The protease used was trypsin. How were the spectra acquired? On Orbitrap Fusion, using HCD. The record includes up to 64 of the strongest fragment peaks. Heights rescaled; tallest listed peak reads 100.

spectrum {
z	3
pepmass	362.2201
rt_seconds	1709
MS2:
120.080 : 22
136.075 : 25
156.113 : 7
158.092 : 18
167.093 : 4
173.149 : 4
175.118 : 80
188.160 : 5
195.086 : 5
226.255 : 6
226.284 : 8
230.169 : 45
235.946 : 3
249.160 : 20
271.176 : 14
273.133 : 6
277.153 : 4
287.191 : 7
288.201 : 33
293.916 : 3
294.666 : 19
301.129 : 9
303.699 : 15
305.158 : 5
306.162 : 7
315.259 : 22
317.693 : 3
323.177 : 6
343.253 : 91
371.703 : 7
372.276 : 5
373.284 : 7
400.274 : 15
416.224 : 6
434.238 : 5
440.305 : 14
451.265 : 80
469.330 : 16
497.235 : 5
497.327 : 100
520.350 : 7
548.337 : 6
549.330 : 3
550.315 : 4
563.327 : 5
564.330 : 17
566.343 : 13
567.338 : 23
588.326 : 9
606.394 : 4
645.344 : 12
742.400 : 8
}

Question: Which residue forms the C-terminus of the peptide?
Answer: It is arginine (R).

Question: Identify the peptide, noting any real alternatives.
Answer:
1) (tmt)-LPGHYLR (confidence 99%)

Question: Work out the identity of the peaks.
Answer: Y immonium 136.075, y1-NH3 158.092, internal GH-CO 167.093, y1 175.118, internal GH 195.086, tag ion 230.169, internal YL-CO 249.160, y2-NH3 271.176, internal HY-CO 273.133, internal YL 277.153, y2 288.201, y4++ 294.666, internal HY 301.129, a1 315.259, b4++ 317.693, y5++ 323.177, b1 343.253, y6++ 371.703, y3-NH3 434.238, b2 440.305, y3 451.265, a3 469.330, b3 497.327, y4 588.326, y5 645.344, y6 742.400

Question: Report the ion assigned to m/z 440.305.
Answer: Ion: b2. m/z: 440.305. Corresponds to the first 2 residues (LP), charge 1+.

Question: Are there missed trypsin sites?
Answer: Zero missed sites.